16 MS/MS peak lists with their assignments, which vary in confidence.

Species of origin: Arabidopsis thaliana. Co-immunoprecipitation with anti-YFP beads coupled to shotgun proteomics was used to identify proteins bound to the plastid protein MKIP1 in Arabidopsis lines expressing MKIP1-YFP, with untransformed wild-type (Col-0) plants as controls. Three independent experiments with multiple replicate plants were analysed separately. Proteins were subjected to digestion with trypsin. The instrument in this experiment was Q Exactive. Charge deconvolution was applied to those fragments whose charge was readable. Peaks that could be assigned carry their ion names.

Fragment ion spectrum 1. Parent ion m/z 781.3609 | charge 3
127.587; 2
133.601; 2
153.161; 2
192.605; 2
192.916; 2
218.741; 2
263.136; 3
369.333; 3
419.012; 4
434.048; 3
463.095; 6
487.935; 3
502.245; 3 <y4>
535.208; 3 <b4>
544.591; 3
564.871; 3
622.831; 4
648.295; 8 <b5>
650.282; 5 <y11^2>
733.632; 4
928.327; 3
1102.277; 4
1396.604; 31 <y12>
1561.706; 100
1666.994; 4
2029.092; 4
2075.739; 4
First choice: NEYQIVAQPPPEESEEPEEK
Conf.: 90%
Molecular formula: C101H152N24O40 | Precursor error: +0.5 ppm | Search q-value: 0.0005 | Neutral mass: 2341.061 Da

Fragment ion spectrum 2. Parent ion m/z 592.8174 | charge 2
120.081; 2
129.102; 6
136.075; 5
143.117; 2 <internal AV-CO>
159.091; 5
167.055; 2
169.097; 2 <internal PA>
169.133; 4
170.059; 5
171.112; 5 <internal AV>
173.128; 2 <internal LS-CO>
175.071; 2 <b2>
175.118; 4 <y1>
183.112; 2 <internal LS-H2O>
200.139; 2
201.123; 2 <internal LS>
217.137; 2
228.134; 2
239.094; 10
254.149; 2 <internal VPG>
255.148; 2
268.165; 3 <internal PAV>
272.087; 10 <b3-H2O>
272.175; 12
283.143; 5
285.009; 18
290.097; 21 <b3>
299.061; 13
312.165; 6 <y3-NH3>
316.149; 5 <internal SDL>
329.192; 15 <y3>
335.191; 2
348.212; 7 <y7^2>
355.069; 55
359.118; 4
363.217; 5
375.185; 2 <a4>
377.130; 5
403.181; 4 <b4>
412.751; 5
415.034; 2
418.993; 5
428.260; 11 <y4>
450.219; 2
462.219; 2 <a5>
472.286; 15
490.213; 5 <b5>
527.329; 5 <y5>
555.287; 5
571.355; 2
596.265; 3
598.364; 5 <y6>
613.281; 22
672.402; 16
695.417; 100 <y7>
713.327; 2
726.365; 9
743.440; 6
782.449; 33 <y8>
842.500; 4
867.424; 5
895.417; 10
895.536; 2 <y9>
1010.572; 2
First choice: SSDLSPAVVPGR
Conf.: 99%
Molecular formula: C50H85N15O18 | Precursor error: +0.5 ppm | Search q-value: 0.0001 | Neutral mass: 1183.620 Da

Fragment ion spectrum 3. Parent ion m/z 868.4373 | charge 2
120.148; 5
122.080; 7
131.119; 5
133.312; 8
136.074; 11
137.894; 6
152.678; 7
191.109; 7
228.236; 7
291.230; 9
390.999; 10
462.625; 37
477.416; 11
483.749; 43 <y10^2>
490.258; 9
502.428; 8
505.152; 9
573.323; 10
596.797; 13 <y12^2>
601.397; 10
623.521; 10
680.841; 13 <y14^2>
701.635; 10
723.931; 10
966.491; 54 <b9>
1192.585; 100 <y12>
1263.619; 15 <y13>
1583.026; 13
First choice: IFDPAPEPVTEGGPPGR
Conf.: 90%
Molecular formula: C78H118N20O25 | Precursor error: +1.4 ppm | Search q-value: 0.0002 | Neutral mass: 1734.860 Da

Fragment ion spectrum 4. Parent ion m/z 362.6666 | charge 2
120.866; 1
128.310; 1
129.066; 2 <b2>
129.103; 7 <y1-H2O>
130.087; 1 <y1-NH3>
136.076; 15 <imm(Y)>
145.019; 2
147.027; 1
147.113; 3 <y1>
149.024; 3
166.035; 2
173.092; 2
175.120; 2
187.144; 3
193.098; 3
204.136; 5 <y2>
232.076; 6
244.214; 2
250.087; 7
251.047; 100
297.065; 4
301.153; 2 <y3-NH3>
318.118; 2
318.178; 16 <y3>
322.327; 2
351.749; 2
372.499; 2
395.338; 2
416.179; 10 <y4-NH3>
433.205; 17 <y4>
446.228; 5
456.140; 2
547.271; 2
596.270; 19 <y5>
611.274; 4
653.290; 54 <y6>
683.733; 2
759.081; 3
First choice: AGYDNGK
Conf.: 99%
Molecular formula: C30H45N9O12 | Precursor error: -0.2 ppm | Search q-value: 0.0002 | Neutral mass: 723.319 Da

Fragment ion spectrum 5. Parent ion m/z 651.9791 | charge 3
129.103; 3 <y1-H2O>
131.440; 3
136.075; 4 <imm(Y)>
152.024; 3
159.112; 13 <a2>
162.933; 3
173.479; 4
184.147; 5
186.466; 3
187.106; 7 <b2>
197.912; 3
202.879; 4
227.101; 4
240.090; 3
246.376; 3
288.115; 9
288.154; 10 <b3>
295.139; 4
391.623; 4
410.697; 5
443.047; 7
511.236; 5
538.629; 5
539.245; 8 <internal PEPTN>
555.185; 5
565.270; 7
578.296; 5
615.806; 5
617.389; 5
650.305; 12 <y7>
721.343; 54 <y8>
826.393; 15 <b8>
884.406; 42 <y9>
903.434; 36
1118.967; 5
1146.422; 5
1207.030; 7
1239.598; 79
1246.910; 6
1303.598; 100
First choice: SVTPEPTNPFYASSGQSGK
Conf.: 90%
Molecular formula: C85H128N22O31 | Precursor error: +2.0 ppm | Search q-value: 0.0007 | Neutral mass: 1952.915 Da

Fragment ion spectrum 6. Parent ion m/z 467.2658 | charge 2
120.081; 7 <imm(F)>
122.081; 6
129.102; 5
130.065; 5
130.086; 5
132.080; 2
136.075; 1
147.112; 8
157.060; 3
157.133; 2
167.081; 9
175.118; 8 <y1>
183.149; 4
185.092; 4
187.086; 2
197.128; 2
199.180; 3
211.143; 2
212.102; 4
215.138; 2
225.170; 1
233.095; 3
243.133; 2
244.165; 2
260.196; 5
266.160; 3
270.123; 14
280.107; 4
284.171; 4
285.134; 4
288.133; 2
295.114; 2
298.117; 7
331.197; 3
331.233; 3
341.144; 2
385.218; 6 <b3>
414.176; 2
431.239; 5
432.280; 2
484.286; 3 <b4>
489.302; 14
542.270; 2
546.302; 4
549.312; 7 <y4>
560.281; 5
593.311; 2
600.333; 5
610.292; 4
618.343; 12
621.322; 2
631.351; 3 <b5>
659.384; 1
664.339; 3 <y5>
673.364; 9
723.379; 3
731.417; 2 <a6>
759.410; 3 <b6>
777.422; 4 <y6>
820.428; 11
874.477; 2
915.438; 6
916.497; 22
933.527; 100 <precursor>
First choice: RIDVFQR
Conf.: 90%
Molecular formula: C41H68N14O11 | Precursor error: -2.3 ppm | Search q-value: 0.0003 | Neutral mass: 932.517 Da

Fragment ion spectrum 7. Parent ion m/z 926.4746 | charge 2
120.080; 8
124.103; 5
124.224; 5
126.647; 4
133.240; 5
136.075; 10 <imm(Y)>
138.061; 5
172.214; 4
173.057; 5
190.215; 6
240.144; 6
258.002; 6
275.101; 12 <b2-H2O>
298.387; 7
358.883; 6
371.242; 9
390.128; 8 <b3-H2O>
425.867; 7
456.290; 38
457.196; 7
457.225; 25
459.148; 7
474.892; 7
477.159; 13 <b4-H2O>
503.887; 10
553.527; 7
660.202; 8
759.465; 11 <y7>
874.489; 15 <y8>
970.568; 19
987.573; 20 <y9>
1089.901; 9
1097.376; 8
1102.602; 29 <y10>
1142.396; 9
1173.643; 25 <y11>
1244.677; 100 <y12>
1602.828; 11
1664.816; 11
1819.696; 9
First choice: EYDSIAADLDGTLLLSR
Conf.: 90%
Molecular formula: C80H130N20O30 | Precursor error: +4.6 ppm | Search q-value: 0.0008 | Neutral mass: 1850.935 Da

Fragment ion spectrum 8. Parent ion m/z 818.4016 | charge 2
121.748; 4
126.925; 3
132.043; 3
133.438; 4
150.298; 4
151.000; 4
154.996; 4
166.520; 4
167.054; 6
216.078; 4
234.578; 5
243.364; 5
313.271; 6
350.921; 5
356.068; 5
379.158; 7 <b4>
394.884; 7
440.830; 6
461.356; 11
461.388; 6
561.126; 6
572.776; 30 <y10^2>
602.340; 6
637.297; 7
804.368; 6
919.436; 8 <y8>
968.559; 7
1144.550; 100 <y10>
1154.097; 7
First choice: SSFGIPQGLTNEETR
Conf.: 60%
Competing matches: anything else (prob. 40%)
Neutral mass: 1634.789 Da

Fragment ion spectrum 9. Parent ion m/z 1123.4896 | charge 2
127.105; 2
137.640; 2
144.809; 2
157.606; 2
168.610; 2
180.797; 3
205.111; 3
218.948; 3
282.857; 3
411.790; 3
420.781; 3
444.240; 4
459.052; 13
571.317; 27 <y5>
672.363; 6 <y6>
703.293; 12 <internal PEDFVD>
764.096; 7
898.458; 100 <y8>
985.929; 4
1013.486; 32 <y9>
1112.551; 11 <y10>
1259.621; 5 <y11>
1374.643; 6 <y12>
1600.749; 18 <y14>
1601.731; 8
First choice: DASEENPEDFVDPETPLGER
Conf.: 90%
Molecular formula: C94H140N24O40 | Precursor error: -0.5 ppm | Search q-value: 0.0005 | Neutral mass: 2244.965 Da

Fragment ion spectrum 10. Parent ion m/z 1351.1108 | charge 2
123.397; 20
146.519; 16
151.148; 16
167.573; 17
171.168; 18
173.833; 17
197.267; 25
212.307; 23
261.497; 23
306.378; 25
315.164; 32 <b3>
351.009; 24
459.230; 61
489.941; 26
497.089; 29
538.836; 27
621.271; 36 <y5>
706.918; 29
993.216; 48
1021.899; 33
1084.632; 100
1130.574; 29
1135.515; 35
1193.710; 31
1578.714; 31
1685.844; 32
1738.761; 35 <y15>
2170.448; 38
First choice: SNIFSNSNVTMADETEINLSEEEK
Conf.: 60%
Competing matches: anything else (prob. 40%)
Neutral mass: 2700.207 Da

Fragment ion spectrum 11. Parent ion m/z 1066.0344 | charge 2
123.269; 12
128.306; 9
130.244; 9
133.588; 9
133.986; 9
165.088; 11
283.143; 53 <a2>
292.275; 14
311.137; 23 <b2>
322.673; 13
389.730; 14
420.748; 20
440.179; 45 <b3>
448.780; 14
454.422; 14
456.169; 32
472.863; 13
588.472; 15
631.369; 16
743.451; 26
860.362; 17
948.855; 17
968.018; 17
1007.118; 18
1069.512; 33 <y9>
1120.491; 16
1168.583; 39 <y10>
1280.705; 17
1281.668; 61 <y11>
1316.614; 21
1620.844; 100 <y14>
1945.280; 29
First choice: FYEAPEILVDSIDYTSLR
Conf.: 90%
Molecular formula: C98H147N21O32 | Precursor error: +1.0 ppm | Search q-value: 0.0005 | Neutral mass: 2130.054 Da

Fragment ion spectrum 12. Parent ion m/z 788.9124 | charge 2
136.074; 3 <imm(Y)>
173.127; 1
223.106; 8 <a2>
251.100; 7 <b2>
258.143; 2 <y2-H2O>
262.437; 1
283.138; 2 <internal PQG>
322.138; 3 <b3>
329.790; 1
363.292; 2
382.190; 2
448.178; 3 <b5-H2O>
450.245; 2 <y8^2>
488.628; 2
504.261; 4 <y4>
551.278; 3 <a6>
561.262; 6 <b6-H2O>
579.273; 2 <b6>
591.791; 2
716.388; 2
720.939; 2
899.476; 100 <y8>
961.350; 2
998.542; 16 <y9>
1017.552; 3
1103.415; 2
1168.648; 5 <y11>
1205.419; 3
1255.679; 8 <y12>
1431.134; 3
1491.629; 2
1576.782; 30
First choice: SYASGLVPQGIVEEK
Conf.: 90%
Molecular formula: C70H113N17O24 | Precursor error: -2.7 ppm | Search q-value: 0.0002 | Neutral mass: 1575.810 Da

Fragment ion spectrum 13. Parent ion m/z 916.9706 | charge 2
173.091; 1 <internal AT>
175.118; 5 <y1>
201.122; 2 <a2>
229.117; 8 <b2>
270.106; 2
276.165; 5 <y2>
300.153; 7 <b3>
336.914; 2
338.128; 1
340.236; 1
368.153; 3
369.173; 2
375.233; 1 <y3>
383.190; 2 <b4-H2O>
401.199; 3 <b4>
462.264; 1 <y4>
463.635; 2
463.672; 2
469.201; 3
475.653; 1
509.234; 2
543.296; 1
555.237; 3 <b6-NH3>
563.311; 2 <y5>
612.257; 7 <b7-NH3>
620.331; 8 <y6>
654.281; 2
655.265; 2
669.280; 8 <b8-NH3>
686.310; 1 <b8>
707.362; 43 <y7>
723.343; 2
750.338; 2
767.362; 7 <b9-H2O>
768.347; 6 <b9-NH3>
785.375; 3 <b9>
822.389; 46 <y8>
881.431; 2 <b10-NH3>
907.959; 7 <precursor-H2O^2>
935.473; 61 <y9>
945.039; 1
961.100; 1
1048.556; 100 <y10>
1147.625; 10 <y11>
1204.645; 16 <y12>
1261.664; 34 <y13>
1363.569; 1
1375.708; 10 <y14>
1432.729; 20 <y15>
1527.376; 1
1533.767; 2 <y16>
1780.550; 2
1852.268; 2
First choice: LDATGNGGVIIDSGTSVTR
Conf.: 99%
Molecular formula: C75H129N23O30 | Precursor error: -0.5 ppm | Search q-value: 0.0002 | Neutral mass: 1831.927 Da

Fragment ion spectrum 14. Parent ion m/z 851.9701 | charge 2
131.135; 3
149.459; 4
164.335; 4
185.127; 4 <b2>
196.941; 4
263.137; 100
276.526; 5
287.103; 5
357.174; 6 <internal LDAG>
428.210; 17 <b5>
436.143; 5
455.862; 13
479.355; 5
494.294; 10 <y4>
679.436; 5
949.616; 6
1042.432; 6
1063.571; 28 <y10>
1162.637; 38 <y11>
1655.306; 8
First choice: ALDAGIVAQAALDVFTK
Conf.: 90%
Molecular formula: C77H127N19O24 | Precursor error: -2.6 ppm | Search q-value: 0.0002 | Organism: Arabidopsis thaliana | Neutral mass: 1701.926 Da

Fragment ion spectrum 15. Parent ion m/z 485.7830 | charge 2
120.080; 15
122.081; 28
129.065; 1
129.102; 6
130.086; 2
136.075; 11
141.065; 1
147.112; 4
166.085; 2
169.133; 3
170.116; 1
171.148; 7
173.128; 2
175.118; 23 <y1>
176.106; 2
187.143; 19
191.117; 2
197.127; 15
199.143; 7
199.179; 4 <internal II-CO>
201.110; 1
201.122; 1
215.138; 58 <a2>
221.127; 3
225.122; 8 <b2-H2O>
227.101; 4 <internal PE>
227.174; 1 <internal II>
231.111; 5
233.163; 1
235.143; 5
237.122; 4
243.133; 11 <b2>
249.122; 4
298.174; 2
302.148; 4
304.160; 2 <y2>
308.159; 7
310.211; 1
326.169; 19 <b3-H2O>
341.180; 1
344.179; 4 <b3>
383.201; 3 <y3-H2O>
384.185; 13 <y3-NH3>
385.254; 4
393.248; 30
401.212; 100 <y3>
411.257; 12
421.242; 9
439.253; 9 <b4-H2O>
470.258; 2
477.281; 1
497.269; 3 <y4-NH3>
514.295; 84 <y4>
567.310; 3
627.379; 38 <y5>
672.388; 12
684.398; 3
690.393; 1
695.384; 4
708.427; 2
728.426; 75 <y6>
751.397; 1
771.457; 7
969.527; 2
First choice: ELTIIPER
Conf.: 99%
Molecular formula: C43H75N11O14 | Precursor error: +2.0 ppm | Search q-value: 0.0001 | Neutral mass: 969.551 Da

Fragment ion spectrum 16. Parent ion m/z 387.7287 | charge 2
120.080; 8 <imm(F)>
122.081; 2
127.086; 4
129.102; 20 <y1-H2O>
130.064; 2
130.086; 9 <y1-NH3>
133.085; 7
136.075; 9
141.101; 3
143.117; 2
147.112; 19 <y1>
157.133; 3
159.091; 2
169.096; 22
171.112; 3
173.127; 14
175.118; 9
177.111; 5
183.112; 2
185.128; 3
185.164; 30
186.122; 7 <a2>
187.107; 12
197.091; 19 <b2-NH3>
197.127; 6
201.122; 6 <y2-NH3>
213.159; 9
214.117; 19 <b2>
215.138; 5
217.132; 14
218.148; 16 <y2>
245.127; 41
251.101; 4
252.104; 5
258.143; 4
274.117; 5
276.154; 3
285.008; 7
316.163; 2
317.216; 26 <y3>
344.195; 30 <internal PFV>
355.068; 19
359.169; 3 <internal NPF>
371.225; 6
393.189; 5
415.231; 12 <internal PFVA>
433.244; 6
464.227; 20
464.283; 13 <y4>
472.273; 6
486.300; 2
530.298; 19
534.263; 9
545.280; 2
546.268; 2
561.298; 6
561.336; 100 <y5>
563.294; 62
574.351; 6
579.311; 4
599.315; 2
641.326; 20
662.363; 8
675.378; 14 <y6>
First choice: VNPFVAK
Conf.: 99%
Molecular formula: C37H59N9O9 | Precursor error: -0.9 ppm | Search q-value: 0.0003 | Neutral mass: 773.443 Da